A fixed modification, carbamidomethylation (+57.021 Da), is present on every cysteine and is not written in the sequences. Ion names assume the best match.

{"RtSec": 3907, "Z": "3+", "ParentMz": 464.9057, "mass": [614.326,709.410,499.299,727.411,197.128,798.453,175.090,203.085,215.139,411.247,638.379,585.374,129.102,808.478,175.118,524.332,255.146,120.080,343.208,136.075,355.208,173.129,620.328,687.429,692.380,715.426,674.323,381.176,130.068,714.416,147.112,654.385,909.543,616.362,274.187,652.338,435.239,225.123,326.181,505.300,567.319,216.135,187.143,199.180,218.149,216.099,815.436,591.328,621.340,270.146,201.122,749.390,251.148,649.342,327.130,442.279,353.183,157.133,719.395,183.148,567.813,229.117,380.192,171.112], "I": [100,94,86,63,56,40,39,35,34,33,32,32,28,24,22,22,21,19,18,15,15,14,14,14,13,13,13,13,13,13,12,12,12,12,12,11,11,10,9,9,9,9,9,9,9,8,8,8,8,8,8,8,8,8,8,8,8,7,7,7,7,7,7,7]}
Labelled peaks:
m/z 147.112: y1
m/z 218.149: y2
m/z 505.300: y5
m/z 620.328: y6
m/z 719.395: y7
m/z 674.323: b6
m/z 129.102: y1-H2O
m/z 201.122: y2-NH3
m/z 216.135: a2
Match: KDMEGLVDTSVAK
Conf.: 90%
Not ruled out: none found
Mods: none
Calculated mass: 1391.6966 Da
Error: -1.0 ppm
Matched intensity: 9%
Bonds covered: 5 of 12
Measured neutral mass: 1391.695 Da

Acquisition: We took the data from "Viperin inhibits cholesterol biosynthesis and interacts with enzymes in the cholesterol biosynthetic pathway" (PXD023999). Organism(s): Homo sapiens. Recorded for this sample: strain: HEK293T; material: cells; genotype: 3x-FLAG empty vector; treatment: anti-FLAG pull-down; extract: anti-FLAG immunoprecipitation. Enzymatic digestion was performed using trypsin. The instrument was Orbitrap Fusion, and the fragmentation method was HCD.